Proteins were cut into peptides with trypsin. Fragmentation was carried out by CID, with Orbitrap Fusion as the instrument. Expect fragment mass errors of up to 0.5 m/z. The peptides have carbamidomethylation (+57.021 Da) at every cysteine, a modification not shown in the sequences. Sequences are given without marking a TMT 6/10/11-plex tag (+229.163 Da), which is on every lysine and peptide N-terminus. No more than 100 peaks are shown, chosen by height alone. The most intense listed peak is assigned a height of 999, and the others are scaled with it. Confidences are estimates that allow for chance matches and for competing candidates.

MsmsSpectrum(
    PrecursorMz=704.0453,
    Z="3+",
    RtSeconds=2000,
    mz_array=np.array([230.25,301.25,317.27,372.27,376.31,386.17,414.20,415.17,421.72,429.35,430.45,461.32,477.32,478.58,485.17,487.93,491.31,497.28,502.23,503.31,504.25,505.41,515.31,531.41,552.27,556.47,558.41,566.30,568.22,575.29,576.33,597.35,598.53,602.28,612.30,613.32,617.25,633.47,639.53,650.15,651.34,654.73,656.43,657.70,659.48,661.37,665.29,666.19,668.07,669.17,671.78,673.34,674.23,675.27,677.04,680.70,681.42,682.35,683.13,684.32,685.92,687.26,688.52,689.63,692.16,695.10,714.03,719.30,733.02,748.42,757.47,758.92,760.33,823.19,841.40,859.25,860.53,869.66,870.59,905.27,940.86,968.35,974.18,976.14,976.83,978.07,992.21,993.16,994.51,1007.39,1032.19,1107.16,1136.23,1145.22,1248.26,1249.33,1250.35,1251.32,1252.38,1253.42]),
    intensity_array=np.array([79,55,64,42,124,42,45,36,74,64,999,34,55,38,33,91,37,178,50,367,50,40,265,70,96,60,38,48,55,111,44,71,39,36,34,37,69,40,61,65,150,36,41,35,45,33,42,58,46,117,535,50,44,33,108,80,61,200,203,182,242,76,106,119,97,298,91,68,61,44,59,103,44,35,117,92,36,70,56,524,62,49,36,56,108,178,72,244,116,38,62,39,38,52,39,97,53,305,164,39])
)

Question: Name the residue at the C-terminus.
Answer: Lysine, K.

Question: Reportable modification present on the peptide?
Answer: Modifications to report: none.

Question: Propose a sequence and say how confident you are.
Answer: {"AAGPASPPEEDPERTK": "99%"}

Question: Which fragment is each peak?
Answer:
m/z 301.25: b1
m/z 372.27: b2
m/z 376.31: y1
m/z 429.35: b3
m/z 430.45: y5++
m/z 477.32: y2
m/z 487.93: y6++
m/z 552.27: y7++
m/z 597.35: b5
m/z 633.47: y3
m/z 714.03: y10++
m/z 757.47: y11++
m/z 841.40: y13++ or y5-H2O
m/z 905.27: y15++
m/z 1007.39: b9
m/z 1251.32: b11
m/z 1252.38: b11 isotope

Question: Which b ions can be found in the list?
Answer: b1, b2, b3, b5, b9 and b11.

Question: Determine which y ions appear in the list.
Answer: y1, y2, y3, y5, y6, y7, y10, y11 and y15.

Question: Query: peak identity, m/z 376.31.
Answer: You are looking at y1 at m/z 376.31, which corresponds to the last residue (K), charge 1+.